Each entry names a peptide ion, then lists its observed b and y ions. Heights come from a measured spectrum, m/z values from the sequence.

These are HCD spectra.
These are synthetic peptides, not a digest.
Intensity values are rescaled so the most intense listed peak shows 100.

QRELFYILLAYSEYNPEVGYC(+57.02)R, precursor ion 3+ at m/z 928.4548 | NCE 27
* peak(175.119, 17) y1
* peak(335.150, 13) y2
* peak(440.703, 28) y7 2+
* peak(532.300, 64) b8 2+
* peak(555.234, 52) y4
* peak(588.842, 31) b9 2+
* peak(624.361, 29) b10 2+
* peak(654.303, 19) y5
* peak(880.398, 100) y7
* peak(950.509, 42) b7
* peak(994.441, 38) y8
* peak(1063.594, 33) b8
* peak(1157.504, 34) y9
* peak(1176.678, 21) b9
* peak(1286.547, 20) y10
* peak(1373.579, 33) y11

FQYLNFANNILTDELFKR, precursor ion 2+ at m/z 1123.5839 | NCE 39
* peak(175.119, 30) y1
* peak(276.134, 100) b2
* peak(303.214, 7) y2
* peak(439.198, 26) b3
* peak(450.282, 7) y3
* peak(552.282, 2) b4
* peak(563.366, 14) y4
* peak(692.409, 42) y5
* peak(807.436, 7) y6
* peak(813.393, 2) b6
* peak(908.484, 17) y7
* peak(1021.568, 27) y8
* peak(1134.652, 13) y9
* peak(1248.695, 10) y10
* peak(1362.738, 20) y11
* peak(1433.775, 26) y12
* peak(1580.843, 13) y13
* peak(1694.886, 13) y14
* peak(1807.970, 4) y15

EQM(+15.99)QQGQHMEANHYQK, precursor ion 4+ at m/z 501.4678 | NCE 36
* peak(147.113, 67) y1
* peak(258.108, 10) b2
* peak(275.171, 43) y2
* peak(288.150, 48) y4 2+
* peak(380.690, 18) y6 2+
* peak(386.510, 15) y9 3+
* peak(438.235, 100) y3
* peak(448.203, 21) y11 3+
* peak(510.732, 42) y8 2+
* peak(575.294, 20) y4
* peak(579.261, 73) y9 2+
* peak(671.802, 46) y11 2+
* peak(760.374, 15) y6
* peak(889.416, 69) y7
* peak(1020.457, 43) y8

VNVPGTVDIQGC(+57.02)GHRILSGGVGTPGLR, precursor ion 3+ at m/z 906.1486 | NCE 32
* peak(175.119, 8) y1
* peak(214.119, 100) b2
* peak(313.187, 12) b3
* peak(442.277, 4) y4
* peak(568.309, 1) b6
* peak(600.346, 2) y6
* peak(641.883, 2) y13 2+
* peak(667.377, 1) b7
* peak(738.923, 4) y15 2+
* peak(756.436, 1) y8
* peak(813.458, 1) y9
* peak(818.939, 4) y16 2+
* peak(847.449, 20) y17 2+
* peak(900.490, 8) y10
* peak(911.479, 18) y18 2+
* peak(968.021, 26) y19 2+
* peak(1013.574, 2) y11
* peak(1025.534, 31) y20 2+
* peak(1075.068, 12) y21 2+
* peak(1125.592, 5) y22 2+
* peak(1154.103, 16) y23 2+
* peak(1202.629, 96) y24 2+
* peak(1252.164, 3) y25 2+

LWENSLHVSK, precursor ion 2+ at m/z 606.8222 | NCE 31
* peak(147.113, 7) y1
* peak(234.145, 16) y2
* peak(300.171, 40) b2
* peak(333.213, 10) y3
* peak(429.213, 4) b3
* peak(457.241, 1) y8 2+
* peak(470.272, 11) y4
* peak(550.280, 27) y9 2+
* peak(583.356, 6) y5
* peak(670.388, 11) y6
* peak(784.431, 33) y7
* peak(880.431, 6) b7
* peak(913.474, 100) y8
* peak(979.500, 5) b8
* peak(1066.532, 3) b9
* peak(1099.553, 14) y9

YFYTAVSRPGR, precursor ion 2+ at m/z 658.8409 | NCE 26
* peak(175.119, 28) y1
* peak(311.139, 98) b2
* peak(329.193, 100) y3
* peak(371.720, 6) y7 2+
* peak(422.243, 21) y8 2+
* peak(474.202, 22) b3
* peak(485.294, 15) y4
* peak(494.748, 9) b8 2+
* peak(503.775, 80) y9 2+
* peak(572.326, 36) y5
* peak(575.250, 20) b4
* peak(577.309, 57) y10 2+
* peak(646.287, 23) b5
* peak(671.395, 40) y6
* peak(742.432, 46) y7
* peak(745.356, 10) b6
* peak(843.480, 52) y8
* peak(988.489, 70) b8
* peak(1006.543, 54) y9
* peak(1142.563, 24) b10

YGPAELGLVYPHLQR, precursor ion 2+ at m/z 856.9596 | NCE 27
* peak(175.119, 10) y1
* peak(221.092, 2) b2
* peak(303.178, 10) y2
* peak(318.145, 8) b3
* peak(389.182, 10) b4
* peak(416.262, 7) y3
* peak(518.225, 23) b5
* peak(553.320, 6) y4
* peak(598.351, 2) y10 2+
* peak(631.309, 25) b6
* peak(650.373, 94) y5
* peak(662.872, 3) y11 2+
* peak(688.330, 9) b7
* peak(746.917, 39) y13 2+
* peak(775.428, 8) y14 2+
* peak(801.414, 18) b8
* peak(813.437, 86) y6
* peak(900.483, 22) b9
* peak(912.505, 56) y7
* peak(1025.589, 20) y8
* peak(1063.546, 15) b10
* peak(1082.611, 100) y9
* peak(1195.695, 49) y10
* peak(1297.658, 2) b12
* peak(1324.737, 17) y11
* peak(1395.774, 4) y12
* peak(1410.742, 4) b13
* peak(1492.827, 1) y13
* peak(1538.800, 3) b14

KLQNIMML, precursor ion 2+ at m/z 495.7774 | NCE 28
* peak(132.102, 49) y1
* peak(242.186, 1) b2
* peak(263.142, 51) y2
* peak(299.190, 8) b5 2+
* peak(364.710, 1) b6 2+
* peak(370.245, 5) b3
* peak(394.183, 3) y3
* peak(484.288, 11) b4
* peak(597.372, 67) b5
* peak(728.412, 100) b6
* peak(859.453, 45) b7

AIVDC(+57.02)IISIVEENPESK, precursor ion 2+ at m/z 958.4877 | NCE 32
* peak(147.113, 2) y1
* peak(185.128, 58) b2
* peak(234.145, 20) y2
* peak(284.197, 13) b3
* peak(363.187, 3) y3
* peak(399.224, 16) b4
* peak(460.240, 91) y4
* peak(466.222, 2) y8 2+
* peak(559.254, 29) b5
* peak(574.283, 41) y5
* peak(672.339, 30) b6
* peak(703.326, 25) y6
* peak(759.379, 2) y13 2+
* peak(785.423, 8) b7
* peak(832.368, 44) y7
* peak(872.455, 4) b8
* peak(931.437, 71) y8
* peak(1044.521, 29) y9
* peak(1131.553, 100) y10
* peak(1244.637, 77) y11
* peak(1357.721, 19) y12
* peak(1517.752, 10) y13
* peak(1632.779, 15) y14
* peak(1731.847, 6) y15

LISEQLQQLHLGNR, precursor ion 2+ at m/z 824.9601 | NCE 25
* peak(175.119, 13) y1
* peak(227.175, 8) b2
* peak(289.162, 7) y2
* peak(314.207, 5) b3
* peak(346.183, 36) y3
* peak(459.267, 30) y4
* peak(571.309, 17) b5
* peak(596.326, 43) y5
* peak(603.839, 9) y10 2+
* peak(668.360, 9) y11 2+
* peak(684.393, 10) b6
* peak(709.410, 20) y6
* peak(711.876, 100) y12 2+
* peak(768.418, 11) y13 2+
* peak(812.451, 7) b7
* peak(837.469, 29) y7
* peak(940.510, 15) b8
* peak(965.528, 34) y8
* peak(1053.594, 13) b9
* peak(1078.612, 19) y9
* peak(1190.653, 19) b10
* peak(1206.670, 15) y10
* peak(1303.737, 22) b11
* peak(1360.758, 6) b12
* peak(1422.745, 18) y12